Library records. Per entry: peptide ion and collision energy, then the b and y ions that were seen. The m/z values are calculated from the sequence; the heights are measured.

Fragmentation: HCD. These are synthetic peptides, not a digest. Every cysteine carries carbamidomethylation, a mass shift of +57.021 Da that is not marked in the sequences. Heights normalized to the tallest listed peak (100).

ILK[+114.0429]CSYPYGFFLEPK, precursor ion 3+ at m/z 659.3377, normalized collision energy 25
147.113 3 (y1)
227.175 15 (b2)
244.166 19 (y2)
373.208 5 (y3)
419.229 1 (y7 2+)
440.223 7 (b6 2+)
469.313 5 (b3)
486.292 6 (y4)
488.750 9 (b7 2+)
549.287 100 (y9 2+)
570.281 2 (b8 2+)
598.792 3 (b9 2+)
629.344 2 (b4)
630.819 6 (y10 2+)
633.361 16 (y5)
672.326 2 (b10 2+)
716.376 8 (b5)
780.429 11 (y6)
837.451 55 (y7)
866.924 14 (b13 2+)
875.419 38 (y13 2+)
879.439 40 (b6)
931.961 9 (y14 2+)
1000.514 27 (y8)
1097.567 74 (y9)
1196.577 2 (b9)

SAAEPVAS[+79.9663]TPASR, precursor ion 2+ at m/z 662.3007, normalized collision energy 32
159.076 46 (b2)
175.119 6 (y1)
230.114 70 (b3)
262.151 3 (y2)
333.188 3 (y3)
359.156 22 (b4)
430.241 33 (y4)
456.209 2 (b5)
483.226 100 (y9 2+)
531.289 14 (y5)
555.277 4 (b6)
626.314 2 (b7)
698.287 9 (y6)
769.324 10 (y7)
965.445 65 (y9)
1165.525 3 (y11)

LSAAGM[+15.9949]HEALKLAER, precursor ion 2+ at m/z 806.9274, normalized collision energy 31
175.119 66 (y1)
201.123 13 (b2)
272.160 22 (b3)
304.162 18 (y2)
343.198 11 (b4)
375.199 42 (y3)
400.219 7 (b5)
488.283 50 (y4)
533.804 55 (y9 2+)
547.254 6 (b6)
607.322 17 (y10 2+)
616.378 47 (y5)
635.832 53 (y11 2+)
671.351 55 (y12 2+)
684.313 20 (b7)
706.869 90 (y13 2+)
729.462 36 (y6)
750.385 76 (y14 2+)
800.499 99 (y7)
813.356 19 (b8)
884.393 15 (b9)
929.541 86 (y8)
997.477 19 (b10)
1066.600 100 (y9)
1125.572 11 (b11)
1238.656 8 (b12)
1270.657 21 (y11)
1309.693 6 (b13)
1438.736 13 (b14)

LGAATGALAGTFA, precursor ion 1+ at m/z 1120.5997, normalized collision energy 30
237.123 21 (y2)
242.150 18 (b3)
313.187 19 (b4)
338.171 7 (y3)
414.235 37 (b5)
471.256 65 (b6)
542.293 100 (b7)
579.314 13 (y6)
655.377 47 (b8)
726.414 37 (b9)